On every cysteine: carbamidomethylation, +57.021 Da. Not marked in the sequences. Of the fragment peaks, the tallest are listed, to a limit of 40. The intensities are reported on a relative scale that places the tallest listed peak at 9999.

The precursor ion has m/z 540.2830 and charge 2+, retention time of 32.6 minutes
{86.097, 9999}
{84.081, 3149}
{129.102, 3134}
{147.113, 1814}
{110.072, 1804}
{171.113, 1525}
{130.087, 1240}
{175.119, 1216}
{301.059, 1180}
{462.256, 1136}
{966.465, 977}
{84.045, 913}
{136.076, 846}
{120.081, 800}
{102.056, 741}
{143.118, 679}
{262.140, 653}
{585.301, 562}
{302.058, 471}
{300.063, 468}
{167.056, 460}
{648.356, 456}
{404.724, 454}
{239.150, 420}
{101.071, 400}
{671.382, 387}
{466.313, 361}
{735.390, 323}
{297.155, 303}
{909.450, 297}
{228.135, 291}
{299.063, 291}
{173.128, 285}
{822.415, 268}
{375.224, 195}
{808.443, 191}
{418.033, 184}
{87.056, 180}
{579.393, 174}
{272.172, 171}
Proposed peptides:
* LGSSSSVSLDK (confident, 99%)
Monoisotopic mass: 1078.5506 Da; Precursor error: +0.8 ppm; Matched intensity: 66%; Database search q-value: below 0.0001; Order taken from the database: S6-V7
Fragment matches:
147.113 → y1
262.140 → y2
375.224 → y3
462.256 → y4
648.356 → y6
735.390 → y7
822.415 → y8
909.450 → y9
966.465 → y10
171.113 → b2
129.102 → y1-H2O
130.087 → y1-NH3
143.118 → a2
84.081 → immonium K-NH3
86.097 → immonium L/I

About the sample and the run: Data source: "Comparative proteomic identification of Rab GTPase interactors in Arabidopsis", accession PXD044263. Sample species: Arabidopsis thaliana. Recorded for this sample: strain: Col-0; material: roots; treatment: naphthyl acetic acid; dose: 5 µM; time: 3 days after treatment (17 days growth); medium: 0.3x Murashige and Skoog, 1% sucrose, liquid; extract: anti-GFP co-immunoprecipitation of crosslinked microsomes. Digested with trypsin. Run on Q Exactive.